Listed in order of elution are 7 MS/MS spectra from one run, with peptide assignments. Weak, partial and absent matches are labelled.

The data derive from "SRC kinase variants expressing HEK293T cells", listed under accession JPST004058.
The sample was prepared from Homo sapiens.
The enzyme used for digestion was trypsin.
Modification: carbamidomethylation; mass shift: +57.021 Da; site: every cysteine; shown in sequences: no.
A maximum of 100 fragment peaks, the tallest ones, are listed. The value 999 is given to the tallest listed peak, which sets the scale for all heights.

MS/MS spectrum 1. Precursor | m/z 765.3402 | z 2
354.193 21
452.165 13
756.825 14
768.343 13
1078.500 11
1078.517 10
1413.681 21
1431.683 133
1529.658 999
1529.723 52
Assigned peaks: 768.343 [y_8], 1078.500 [y_12], 452.165 [b_4], 354.193 [b_4-H3PO4], 756.825 [precursor-NH3²⁺], 1529.658 [precursor]
Best hit: GRAS[Phospho]PGGVSTSSSDGK
How sure: 60%

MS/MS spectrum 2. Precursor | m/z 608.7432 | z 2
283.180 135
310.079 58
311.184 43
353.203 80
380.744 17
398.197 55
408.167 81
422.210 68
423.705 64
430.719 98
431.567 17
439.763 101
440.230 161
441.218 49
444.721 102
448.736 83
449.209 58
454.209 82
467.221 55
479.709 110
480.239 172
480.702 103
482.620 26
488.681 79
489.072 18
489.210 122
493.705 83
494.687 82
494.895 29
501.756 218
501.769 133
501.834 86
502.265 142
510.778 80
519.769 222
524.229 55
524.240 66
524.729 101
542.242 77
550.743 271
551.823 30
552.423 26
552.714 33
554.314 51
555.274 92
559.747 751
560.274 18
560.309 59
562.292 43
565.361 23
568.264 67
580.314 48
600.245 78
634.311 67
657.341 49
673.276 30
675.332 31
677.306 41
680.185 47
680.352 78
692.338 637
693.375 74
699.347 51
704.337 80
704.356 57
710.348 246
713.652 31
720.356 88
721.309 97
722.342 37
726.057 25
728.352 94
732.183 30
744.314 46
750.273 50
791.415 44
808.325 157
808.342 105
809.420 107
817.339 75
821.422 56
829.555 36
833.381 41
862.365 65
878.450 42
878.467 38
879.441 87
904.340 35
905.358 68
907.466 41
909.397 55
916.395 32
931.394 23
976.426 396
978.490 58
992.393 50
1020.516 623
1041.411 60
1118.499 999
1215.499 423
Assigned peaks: 441.218 [y_3], 554.314 [y_4], 721.309 [y_5], 808.342 [y_6], 454.209 [y_7²⁺], 310.079 [b_3], 710.348 [y_6-H3PO4], 809.420 [y_7-H3PO4], 976.426 [y_8-H3PO4], 524.240 [y_9-H3PO4²⁺], 398.197 [b_5-H3PO4], 559.747 [precursor-H3PO4²⁺], 600.245 [precursor-NH3²⁺]
Best hit: AAS[Phospho]VSS[Phospho]LHER
How sure: 95%
Protein's organism: Homo sapiens

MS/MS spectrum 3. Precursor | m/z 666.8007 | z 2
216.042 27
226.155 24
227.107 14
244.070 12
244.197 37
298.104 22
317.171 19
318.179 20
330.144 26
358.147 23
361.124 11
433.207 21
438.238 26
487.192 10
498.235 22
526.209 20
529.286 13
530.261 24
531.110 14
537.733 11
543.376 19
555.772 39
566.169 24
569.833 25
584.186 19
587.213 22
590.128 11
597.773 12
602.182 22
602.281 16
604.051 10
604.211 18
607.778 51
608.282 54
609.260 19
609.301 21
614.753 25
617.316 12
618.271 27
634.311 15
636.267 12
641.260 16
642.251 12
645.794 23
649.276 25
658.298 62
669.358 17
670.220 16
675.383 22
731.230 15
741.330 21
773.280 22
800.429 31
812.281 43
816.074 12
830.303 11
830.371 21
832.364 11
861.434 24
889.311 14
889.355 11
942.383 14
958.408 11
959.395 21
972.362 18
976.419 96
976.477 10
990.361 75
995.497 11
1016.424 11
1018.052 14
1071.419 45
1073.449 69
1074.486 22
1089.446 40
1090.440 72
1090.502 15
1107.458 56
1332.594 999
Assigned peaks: 1016.424 [y_8], 1073.449 [y_9], 889.311 [b_7], 990.361 [b_8], 1089.446 [b_9], 226.155 [y_2-H2O], 972.362 [b_8-H2O], 1071.419 [b_9-H2O], 216.042 [immonium Y(ph)]
Best hit: MKGDY[Phospho]DVTVPK
How sure: 90%
Protein's organism: Homo sapiens

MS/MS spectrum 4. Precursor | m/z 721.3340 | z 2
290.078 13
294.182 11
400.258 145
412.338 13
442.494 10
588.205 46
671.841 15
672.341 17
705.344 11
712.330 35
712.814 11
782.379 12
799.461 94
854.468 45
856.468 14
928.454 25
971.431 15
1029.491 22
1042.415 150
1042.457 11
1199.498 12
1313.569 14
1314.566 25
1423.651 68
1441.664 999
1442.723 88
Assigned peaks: 400.258 [y_4], 854.468 [y_8], 1313.569 [y_11], 588.205 [b_4], 1042.415 [b_8], 672.341 [precursor-H3PO4²⁺], 712.330 [precursor-H2O²⁺], 712.814 [precursor-NH3²⁺], 1441.664 [precursor]
Best hit: KSY[Phospho]EPLEDPGVK
How sure: 90%
Protein's organism: Homo sapiens

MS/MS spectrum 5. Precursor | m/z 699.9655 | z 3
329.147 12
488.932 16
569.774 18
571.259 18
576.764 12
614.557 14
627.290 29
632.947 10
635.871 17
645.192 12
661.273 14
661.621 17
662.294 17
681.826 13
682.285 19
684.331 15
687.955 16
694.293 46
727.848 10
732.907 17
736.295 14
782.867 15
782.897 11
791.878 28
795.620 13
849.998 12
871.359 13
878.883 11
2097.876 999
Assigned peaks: 576.764 [y_9²⁺], 627.290 [y_10²⁺], 661.621 [y_16³⁺], 645.192 [b_5], 782.867 [y_13-NH3²⁺], 694.293 [precursor-NH3³⁺], 2097.876 [precursor]
Best hit: DSAY[Phospho]QSITHY[Phospho]RPVSASR
How sure: 25%
Next best: DSAY[Phospho]QSITHYRPVSAS[Phospho]R - 15%; DSAY[Phospho]QSITHYRPVS[Phospho]ASR - 5%
The site of the modification is ambiguous.

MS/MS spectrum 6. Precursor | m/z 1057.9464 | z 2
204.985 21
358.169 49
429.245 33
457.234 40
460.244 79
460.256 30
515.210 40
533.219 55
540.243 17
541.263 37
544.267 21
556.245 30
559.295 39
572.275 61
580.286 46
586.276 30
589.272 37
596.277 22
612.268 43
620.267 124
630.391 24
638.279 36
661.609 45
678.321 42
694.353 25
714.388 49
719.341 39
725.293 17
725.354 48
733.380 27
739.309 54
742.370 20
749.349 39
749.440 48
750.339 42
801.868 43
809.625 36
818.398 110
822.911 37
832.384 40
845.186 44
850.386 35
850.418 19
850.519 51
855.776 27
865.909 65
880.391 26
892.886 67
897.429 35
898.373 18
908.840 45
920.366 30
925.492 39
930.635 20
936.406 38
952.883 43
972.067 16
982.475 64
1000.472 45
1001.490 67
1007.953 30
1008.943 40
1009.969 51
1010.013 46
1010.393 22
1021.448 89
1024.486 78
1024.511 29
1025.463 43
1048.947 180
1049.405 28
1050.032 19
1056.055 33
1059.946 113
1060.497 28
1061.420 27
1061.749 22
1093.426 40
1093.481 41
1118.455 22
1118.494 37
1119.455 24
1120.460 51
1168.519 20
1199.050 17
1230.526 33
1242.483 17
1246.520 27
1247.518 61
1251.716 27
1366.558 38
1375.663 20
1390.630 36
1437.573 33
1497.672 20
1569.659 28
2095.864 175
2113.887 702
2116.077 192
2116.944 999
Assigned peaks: 725.293 [y_6], 1366.558 [y_11], 1437.573 [y_12], 892.886 [y_15²⁺], 678.321 [b_7], 749.349 [b_8], 850.386 [b_9], 1093.426 [b_10], 589.272 [b_6-H2O], 832.384 [b_9-H2O], 1008.943 [precursor-H3PO4²⁺], 1048.947 [precursor-H2O²⁺]
Best hit: GSEGYLAATY[Phospho]PTVGQTS[Phospho]PR
How sure: 65%
Next best: GSEGYLAATY[Phospho]PTVGQT[Phospho]SPR - 10%; GSEGYLAATY[Phospho]PT[Phospho]VGQTSPR - 5%
The site of the modification is ambiguous.
Protein's organism: Homo sapiens

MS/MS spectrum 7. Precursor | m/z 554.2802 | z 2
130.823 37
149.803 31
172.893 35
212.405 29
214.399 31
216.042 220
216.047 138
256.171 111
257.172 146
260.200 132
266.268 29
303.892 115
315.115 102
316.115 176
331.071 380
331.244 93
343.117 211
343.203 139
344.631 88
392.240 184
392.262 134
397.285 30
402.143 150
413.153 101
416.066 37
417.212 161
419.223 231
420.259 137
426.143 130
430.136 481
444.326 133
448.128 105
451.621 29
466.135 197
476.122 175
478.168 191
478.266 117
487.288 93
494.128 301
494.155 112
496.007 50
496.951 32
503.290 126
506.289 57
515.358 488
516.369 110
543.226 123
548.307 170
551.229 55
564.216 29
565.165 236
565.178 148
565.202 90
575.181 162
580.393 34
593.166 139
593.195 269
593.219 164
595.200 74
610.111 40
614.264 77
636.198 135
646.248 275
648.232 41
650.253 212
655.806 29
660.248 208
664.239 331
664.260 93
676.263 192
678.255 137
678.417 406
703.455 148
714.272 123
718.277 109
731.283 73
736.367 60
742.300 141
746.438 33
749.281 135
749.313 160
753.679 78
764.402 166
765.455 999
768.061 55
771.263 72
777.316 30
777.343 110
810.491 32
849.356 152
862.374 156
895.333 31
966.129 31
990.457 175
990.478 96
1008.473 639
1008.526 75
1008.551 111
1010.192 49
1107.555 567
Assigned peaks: 260.200 [y_2], 444.326 [y_4], 515.358 [y_5], 678.417 [y_6], 765.455 [y_7], 1008.473 [y_8], 430.136 [b_3], 593.195 [b_4], 664.239 [b_5], 777.316 [b_6], 990.478 [y_8-H2O], 575.181 [b_4-H2O], 315.115 [a_2], 402.143 [a_3], 565.202 [a_4], 1107.555 [precursor], 216.042 [immonium Y(ph)]
Best hit: VY[Phospho]SYALALK
How sure: 99%
Protein's organism: Homo sapiens